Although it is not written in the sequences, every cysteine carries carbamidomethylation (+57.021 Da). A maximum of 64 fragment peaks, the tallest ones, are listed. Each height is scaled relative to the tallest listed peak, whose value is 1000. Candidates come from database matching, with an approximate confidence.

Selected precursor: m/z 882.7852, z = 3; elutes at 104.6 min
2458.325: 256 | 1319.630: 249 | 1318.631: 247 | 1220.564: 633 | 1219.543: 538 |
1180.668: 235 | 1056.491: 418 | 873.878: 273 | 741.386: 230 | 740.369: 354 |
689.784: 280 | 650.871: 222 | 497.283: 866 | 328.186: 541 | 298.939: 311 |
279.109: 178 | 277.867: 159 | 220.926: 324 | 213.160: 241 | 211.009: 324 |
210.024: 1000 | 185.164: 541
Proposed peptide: VIDLKGDSKCVLVYGQMNEPPGAR (90%)
Elemental formula: C114H188N32O36S2
Bonds covered: 7 of 23
Measured neutral mass: 2645.334 Da
Fragment assignments: {"185.164": "a2", "213.160": "b2", "328.186": "b3", "497.283": "y5", "740.369": "y7", "1056.491": "y10", "1219.543": "y11", "1318.631": "y12", "1319.630": "y12 iso1"}

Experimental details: Species in the dataset: Leishmania tarentolae and Trypanosoma cruzi cruzi. The proteins were cleaved with trypsin. Data acquired on Q Exactive.